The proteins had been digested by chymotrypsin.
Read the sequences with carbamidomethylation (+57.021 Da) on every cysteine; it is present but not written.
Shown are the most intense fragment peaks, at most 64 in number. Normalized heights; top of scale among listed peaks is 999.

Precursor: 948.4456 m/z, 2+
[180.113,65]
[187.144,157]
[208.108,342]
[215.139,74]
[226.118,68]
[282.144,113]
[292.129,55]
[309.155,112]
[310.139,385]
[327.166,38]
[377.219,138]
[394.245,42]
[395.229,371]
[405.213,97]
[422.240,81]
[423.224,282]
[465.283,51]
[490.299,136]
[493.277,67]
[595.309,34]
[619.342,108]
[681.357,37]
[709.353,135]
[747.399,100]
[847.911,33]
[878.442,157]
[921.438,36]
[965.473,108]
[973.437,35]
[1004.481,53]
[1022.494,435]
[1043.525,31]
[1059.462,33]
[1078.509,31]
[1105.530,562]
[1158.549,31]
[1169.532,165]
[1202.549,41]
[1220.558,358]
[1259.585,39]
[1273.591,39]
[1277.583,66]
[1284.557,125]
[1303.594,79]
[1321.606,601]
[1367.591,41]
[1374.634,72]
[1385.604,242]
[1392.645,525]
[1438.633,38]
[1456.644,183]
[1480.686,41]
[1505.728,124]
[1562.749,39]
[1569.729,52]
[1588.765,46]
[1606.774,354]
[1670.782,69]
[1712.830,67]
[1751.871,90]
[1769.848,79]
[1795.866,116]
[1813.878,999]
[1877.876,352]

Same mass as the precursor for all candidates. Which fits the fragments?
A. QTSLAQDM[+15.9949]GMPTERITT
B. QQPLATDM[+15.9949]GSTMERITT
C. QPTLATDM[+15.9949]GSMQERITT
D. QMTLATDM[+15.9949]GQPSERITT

C; QPTLATDM[+15.9949]GSMQERITT.

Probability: 98%
Peak assignments: 490.299: y(4), 619.342: y(5), 747.399: y(6), 878.442: y(7), 965.473: y(8), 1022.494: y(9), 1169.532: y(10), 1284.557: y(11), 1385.604: y(12), 1456.644: y(13), 1569.729: y(14), 1670.782: y(15), 226.118: b(2), 327.166: b(3), 1004.481: y(9)-18, 1105.530: y(10)-64, 1220.558: y(11)-64, 1321.606: y(12)-64, 1367.591: y(12)-18, 1392.645: y(13)-64, 1438.633: y(13)-18, 1505.728: y(14)-64, 1606.774: y(15)-64, 208.108: b(2)-18, 309.155: b(3)-18, 310.139: b(3)-17, 422.240: b(4)-18, 423.224: b(4)-17, 493.277: b(5)-18, 595.309: b(6)-17, 709.353: b(7)-18, 1712.830: b(16)-64